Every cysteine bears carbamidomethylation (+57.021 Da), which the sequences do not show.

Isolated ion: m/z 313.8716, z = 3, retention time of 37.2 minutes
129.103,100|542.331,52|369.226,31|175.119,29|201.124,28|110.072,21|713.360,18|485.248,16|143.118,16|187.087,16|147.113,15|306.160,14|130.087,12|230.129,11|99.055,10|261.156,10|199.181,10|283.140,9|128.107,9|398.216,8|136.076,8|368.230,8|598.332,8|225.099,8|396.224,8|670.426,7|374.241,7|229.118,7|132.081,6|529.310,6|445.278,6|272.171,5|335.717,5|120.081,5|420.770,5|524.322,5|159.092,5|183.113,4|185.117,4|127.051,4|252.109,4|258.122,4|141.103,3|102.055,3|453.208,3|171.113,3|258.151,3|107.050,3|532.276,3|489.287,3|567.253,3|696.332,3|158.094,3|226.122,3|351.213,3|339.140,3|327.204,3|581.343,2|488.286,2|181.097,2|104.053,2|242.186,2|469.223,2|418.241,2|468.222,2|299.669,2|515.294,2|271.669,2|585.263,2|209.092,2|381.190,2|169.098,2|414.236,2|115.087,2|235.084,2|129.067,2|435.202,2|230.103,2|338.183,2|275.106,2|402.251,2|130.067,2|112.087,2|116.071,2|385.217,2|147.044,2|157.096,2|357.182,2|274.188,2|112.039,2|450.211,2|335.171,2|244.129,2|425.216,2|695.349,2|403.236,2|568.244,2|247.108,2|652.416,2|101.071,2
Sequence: VGLKPAGGIK
Assignment confidence: confident
Other possibilities: -
Modifications: none
Molecular formula: C43H78N12O11
Calculated mass: 938.5913 Da
Bond coverage: 7 of 9
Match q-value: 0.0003
Protein: deoxyribose-phosphate aldolase (A0A8R2AQK8)
Location: 248-257
Neutral mass: 938.593 Da
Assignments: 129.103 [a2], 542.331 [y6], 147.113 [y1], 130.087 [y1-NH3], 283.140 [int. PAGG], 396.224 [int. PAGGI], 670.426 [y7], 374.241 [y4], 445.278 [y5], 335.717 [y7²⁺], 420.770 [y9²⁺], 327.204 [y7-NH3²⁺], 242.186 [a3], 271.669 [y6²⁺], 157.096 [b2]
Apparently also in the isolation window: LLDLSHNK/3 at m/z 313.85, with 261.156 [y2], 398.216 [y3], 485.248 [y4], 598.332 [y5], 713.360 [y6]

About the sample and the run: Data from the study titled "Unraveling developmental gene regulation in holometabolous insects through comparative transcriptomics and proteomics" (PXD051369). The sample comes from Bombyx mori. Recorded for this sample: material: whole animal; time: pupa, day 3 post-pupation; stage: pupa. The protease used was trypsin. The instrument was Orbitrap Exploris 480, and the fragmentation method was HCD.